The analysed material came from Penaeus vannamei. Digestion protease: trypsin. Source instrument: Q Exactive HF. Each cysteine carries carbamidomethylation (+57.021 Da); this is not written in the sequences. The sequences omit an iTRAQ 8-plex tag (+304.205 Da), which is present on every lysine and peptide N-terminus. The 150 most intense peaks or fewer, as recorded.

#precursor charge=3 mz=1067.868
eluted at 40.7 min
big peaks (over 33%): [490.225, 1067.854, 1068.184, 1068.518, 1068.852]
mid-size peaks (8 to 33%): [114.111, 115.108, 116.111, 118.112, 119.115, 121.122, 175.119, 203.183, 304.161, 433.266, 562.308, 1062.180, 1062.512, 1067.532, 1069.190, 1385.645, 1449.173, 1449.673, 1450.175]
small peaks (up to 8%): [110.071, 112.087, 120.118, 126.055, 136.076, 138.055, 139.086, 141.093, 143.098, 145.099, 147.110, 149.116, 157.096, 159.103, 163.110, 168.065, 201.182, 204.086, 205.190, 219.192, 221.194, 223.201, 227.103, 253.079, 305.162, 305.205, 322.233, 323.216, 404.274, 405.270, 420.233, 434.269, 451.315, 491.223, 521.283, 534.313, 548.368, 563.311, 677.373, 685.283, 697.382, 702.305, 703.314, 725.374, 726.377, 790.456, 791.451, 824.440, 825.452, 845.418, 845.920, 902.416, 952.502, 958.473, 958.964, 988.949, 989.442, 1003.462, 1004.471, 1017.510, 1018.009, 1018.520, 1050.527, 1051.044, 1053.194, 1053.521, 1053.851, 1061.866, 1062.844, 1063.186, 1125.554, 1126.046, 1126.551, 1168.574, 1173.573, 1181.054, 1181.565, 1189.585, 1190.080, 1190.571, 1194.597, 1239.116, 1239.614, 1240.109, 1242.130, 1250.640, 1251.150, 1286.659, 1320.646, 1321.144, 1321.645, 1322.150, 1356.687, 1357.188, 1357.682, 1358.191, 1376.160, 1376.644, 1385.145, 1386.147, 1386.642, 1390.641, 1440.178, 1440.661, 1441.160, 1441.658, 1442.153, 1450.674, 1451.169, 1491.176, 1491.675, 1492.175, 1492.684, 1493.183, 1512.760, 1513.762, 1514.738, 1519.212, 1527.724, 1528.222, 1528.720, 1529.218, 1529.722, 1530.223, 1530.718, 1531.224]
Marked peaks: y1 175.119, y2 304.161, y4 490.225, y6 702.305, y8 902.416, y9 1003.462, y11 1173.573, y12 1286.659, y14 1512.760, y18(2+) 1017.510, y20(2+) 1125.554, y21(2+) 1189.585, y22(2+) 1239.116, y23(2+) 1320.646, y24(2+) 1385.145, b1 433.266, b2 562.308, b3 725.374, b4 824.440, b5 952.502, b7 1168.574, b11(2+) 845.418, b13(2+) 958.473, b15(2+) 1050.527, b19(2+) 1250.640, b21(2+) 1356.687, y6-NH3 685.283, y24-H2O(2+) 1376.160, y24-NH3(2+) 1376.644, a1 405.270, a2 534.313, a3 697.382, parent-H2O(3+) 1061.866, parent-NH3(3+) 1062.180, PE internal 227.103, imm. R-NH3 112.087, imm. Y 136.076, reporter ion 114.111, reporter ion 115.108, reporter ion 116.111, reporter ion 118.112, reporter ion 119.115, reporter ion 120.118, reporter ion 121.122, y2 M+1 305.162, b1 M+1 434.269, b2 M+1 563.311, y6 M+1 703.314, b3 M+1 726.377, b11(2+) M+1 845.920, y9 M+1 1004.471, y18(2+) M+1 1018.009, parent-NH3(3+) M+1 1062.512, parent-NH3(3+) M+2 1062.844, parent-NH3(3+) M+3 1063.186, y20(2+) M+1 1126.046, y20(2+) M+2 1126.551, y21(2+) M+1 1190.080, y22(2+) M+1 1239.614, y22(2+) M+2 1240.109, b19(2+) M+1 1251.150, y23(2+) M+1 1321.144, y23(2+) M+2 1321.645, y23(2+) M+3 1322.150, b21(2+) M+1 1357.188, b21(2+) M+2 1357.682, b21(2+) M+3 1358.191, y24(2+) M+1 1385.645, y24(2+) M+2 1386.147, y24(2+) M+3 1386.642, y14 M+1 1513.762
ID: QEYVQSEYTTRPEIAVTSLPDGEER
Confidence: high
Close rivals: none found
Share of listed intensity explained: 42% | Cleavages seen: 16 of 24 | Source protein: DUF885 domain-containing protein (C7M84_006195, A0A423TFI1) | Protein's organism: Penaeus vannamei | Observed mass: 3200.582 Da | Specificity: one end was not made by the enzyme